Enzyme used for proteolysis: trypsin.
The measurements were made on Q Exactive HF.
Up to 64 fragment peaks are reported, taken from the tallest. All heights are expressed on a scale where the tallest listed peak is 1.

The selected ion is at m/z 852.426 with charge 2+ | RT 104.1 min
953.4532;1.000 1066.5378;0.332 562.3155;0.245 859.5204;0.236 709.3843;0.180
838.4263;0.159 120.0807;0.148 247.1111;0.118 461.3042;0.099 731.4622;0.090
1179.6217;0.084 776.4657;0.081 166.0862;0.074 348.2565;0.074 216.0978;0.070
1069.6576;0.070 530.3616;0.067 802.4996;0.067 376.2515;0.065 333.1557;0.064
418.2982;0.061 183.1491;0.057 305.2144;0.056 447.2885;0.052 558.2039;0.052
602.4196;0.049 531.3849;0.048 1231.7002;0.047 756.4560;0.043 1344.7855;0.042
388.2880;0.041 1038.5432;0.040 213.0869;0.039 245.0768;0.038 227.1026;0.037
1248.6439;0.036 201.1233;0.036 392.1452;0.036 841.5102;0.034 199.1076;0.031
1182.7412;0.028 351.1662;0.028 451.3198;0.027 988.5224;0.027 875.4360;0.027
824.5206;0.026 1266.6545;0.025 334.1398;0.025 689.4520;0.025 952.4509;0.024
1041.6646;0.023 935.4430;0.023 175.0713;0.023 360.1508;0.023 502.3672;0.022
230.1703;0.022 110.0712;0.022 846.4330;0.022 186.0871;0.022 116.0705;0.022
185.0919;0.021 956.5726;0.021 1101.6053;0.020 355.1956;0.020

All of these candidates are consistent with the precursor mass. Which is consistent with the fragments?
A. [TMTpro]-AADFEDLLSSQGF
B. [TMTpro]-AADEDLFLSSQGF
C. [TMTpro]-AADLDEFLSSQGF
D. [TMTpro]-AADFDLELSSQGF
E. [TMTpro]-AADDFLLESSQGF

The answer is [TMTpro]-AADFEDLLSSQGF, option A.

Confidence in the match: very high, 99%
Matched peaks: 120.0807 -> Imm-F; 166.0862 -> y(1)+; 175.0713 -> SS internal; 186.0871 -> QG internal; 201.1233 -> LS internal; 216.0978 -> SQ internal; 245.0768 -> ED internal; 305.2144 -> intact tag; 333.1557 -> y(3)-H2O+; 334.1398 -> y(3)-NH3+; 348.2565 -> a(1)+; 351.1662 -> y(3)+; 360.1508 -> SSQG internal; 376.2515 -> b(1)+; 392.1452 -> DFE internal; 447.2885 -> b(2)+; 562.3155 -> b(3)+; 709.3843 -> b(4)+; 838.4263 -> b(5)+; 935.4430 -> b(6)-H2O+; 953.4532 -> b(6)+; 1038.5432 -> a(7)+; 1066.5378 -> b(7)+; 1179.6217 -> b(8)+; 1248.6439 -> b(9)-H2O+; 1266.6545 -> b(9)+